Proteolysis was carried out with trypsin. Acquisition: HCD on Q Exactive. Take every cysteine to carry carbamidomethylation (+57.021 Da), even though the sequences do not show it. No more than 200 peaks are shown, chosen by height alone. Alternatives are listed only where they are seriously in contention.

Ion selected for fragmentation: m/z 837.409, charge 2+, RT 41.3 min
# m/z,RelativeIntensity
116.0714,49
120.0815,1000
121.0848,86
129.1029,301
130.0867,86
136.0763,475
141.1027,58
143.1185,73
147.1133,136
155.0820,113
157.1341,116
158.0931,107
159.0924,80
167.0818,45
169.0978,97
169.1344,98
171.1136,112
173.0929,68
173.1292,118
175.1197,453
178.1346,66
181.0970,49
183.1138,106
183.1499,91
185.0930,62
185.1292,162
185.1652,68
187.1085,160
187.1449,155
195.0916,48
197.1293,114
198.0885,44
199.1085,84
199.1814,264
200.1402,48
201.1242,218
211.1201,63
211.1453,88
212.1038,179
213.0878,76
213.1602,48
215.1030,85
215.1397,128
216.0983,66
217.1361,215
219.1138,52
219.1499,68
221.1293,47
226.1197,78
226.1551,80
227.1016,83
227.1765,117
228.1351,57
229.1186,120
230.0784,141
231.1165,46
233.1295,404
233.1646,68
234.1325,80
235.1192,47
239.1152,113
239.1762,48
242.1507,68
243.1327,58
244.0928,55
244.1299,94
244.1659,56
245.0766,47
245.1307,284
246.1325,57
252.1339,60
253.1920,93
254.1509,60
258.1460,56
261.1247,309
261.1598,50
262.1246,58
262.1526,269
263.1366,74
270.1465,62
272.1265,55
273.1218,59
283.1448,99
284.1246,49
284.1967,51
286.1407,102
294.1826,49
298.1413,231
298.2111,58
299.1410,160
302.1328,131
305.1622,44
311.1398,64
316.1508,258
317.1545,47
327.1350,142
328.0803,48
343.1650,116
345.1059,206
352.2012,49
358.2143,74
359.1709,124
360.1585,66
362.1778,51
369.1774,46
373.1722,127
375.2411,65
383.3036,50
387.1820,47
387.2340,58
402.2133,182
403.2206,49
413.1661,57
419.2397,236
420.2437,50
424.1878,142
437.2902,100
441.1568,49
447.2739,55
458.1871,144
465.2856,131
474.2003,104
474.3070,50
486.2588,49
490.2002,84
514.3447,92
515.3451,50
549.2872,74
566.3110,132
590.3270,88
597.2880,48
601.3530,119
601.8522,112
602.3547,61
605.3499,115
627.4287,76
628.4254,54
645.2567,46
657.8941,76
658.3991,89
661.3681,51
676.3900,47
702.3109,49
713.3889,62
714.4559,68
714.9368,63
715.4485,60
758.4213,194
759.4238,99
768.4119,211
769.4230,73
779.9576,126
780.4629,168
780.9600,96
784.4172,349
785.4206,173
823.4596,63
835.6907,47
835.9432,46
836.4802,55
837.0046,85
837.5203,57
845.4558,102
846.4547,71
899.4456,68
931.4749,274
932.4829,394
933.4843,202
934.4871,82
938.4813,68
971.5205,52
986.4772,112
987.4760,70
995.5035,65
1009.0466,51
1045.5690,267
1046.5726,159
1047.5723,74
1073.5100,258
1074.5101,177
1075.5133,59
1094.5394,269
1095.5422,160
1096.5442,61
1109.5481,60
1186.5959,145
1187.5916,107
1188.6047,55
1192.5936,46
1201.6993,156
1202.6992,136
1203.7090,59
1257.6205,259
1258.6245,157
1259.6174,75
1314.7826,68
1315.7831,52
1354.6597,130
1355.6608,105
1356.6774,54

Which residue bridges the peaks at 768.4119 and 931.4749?
The gap is 163.0630, which matches tyrosine (Y), residue mass 163.0633.

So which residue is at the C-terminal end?
The residue is arginine (R).

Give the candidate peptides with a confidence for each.
ATFPYYYYMVLSR [near certain, 99%]

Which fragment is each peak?
175.1197	y1+ +R
262.1526	y2+ +S
375.2411	y3+ +L
474.3070	y4+ +V
605.3499	y5+ +M
768.4119	y6+ +Y
931.4749	y7+ +Y
1094.5394	y8+ +Y
1354.6597	y10+ +PY
173.0929	b2+ +AT
158.0931	y1-NH3+
358.2143	y3-NH3+
155.0820	b2-H2O+
424.1878	int. PYY
490.2002	int. YYY
120.0815	imm F
136.0763	imm Y
121.0848	imm F iso1
1095.5422	y8+ iso1
1096.5442	y8+ iso2
1355.6608	y10+ iso1

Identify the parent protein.
Complement C4 (C4, P19069, Cavia porcellus), residues 499 to 511.

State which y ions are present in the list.
y1, y2, y3, y4, y5, y6, y7, y8 and y10.

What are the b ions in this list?
b2.

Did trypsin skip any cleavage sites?
No, none.